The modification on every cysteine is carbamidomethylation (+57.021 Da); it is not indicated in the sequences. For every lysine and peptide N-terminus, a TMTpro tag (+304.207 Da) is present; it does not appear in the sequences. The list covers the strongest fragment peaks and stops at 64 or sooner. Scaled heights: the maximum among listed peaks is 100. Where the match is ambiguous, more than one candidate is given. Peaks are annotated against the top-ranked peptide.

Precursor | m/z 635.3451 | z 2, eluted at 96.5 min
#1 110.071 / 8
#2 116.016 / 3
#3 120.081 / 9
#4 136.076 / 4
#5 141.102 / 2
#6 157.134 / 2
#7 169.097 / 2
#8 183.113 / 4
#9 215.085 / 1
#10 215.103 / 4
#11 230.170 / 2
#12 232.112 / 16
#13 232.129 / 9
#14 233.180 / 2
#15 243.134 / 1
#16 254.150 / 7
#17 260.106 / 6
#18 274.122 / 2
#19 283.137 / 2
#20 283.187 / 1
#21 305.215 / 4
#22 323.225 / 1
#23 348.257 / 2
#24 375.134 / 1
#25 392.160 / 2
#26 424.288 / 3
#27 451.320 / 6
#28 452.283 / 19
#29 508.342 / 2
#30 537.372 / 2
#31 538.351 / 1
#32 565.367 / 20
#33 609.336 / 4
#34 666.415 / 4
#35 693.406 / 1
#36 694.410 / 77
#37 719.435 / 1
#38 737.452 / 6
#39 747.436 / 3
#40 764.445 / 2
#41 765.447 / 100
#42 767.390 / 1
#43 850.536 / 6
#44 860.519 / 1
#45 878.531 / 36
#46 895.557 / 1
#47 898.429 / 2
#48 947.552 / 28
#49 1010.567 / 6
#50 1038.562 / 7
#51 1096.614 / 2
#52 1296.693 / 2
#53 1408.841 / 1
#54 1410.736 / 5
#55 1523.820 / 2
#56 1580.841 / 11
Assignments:
m/z 120.08: Imm-F
m/z 215.10: y2-17
m/z 232.11: CV-28 internal
m/z 232.13: y2
m/z 243.13: LE internal
m/z 260.11: CV internal
m/z 274.12: LC internal
m/z 305.22: tag ion
m/z 375.13: y3-17
m/z 392.16: y3
m/z 424.29: a1
m/z 452.28: b1
m/z 537.37: a2
m/z 565.37: b2
m/z 666.42: a3
m/z 694.41: b3
m/z 737.45: a4
m/z 747.44: b4-18
m/z 765.45: b4
m/z 850.54: a5
m/z 860.52: b5-18
m/z 878.53: b5
m/z 1010.57: a6
m/z 1038.56: b6
Putative peptide: FLEALCVN, probability 99%
Modifications: only the fixed ones
Monoisotopic mass: 1268.6759 Da
Precursor error: -0.2 ppm
Matched intensity: 75%
Bond coverage: 6 of 7
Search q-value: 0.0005
Protein: WD repeat domain 47 (Wdr47, G3V9M3)
Protein positions: 91-98
Taxon: Rattus norvegicus
Precursor neutral mass: 1268.676 Da
Specificity: one end was not made by the enzyme
Order not fixed by the main ion series: V7-N8

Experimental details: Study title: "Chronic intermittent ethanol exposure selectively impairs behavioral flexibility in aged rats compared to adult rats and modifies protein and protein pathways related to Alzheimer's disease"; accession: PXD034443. The specimen is from Rattus norvegicus. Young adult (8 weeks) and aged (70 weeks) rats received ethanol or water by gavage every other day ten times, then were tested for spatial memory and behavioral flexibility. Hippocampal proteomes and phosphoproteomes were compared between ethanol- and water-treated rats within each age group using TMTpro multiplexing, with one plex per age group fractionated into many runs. Recorded for this sample: material: hippocampus; time: aged (70 weeks old at start); tmt mix: ethanol gavage and water gavage rats; fraction: 10. Protein digestion was performed with trypsin. The data come from Q Exactive HF.